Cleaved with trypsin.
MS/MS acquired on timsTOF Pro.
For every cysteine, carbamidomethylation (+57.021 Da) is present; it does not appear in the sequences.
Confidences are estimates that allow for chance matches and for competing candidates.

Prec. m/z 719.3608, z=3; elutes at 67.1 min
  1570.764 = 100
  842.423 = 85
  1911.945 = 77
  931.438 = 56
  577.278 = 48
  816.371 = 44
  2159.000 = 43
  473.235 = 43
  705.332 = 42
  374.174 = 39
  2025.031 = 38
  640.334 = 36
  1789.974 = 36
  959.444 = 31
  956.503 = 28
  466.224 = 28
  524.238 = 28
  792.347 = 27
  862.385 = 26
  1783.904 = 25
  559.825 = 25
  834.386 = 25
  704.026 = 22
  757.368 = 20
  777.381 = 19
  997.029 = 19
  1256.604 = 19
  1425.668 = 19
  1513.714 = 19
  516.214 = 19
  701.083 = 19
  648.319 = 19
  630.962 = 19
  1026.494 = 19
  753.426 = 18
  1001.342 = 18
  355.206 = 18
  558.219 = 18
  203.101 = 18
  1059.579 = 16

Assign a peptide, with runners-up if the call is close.
  MLEVLGEKPDLPEGASDDIK (99%)

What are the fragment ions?
577.278,y5
648.319,y6
705.332,y7
834.386,y8
931.438,y9
466.224,y9++
1256.604,y12
1513.714,y14
757.368,y14++
1570.764,y15
842.423,y16++
1911.945,y18
2025.031,y19
374.174,b3
473.235,b4
816.371,y8-H2O
1026.494,y10-H2O
777.381,y15-NH3++

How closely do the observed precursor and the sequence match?
Calculated m/z 719.3646 implies an error of -5.2 ppm.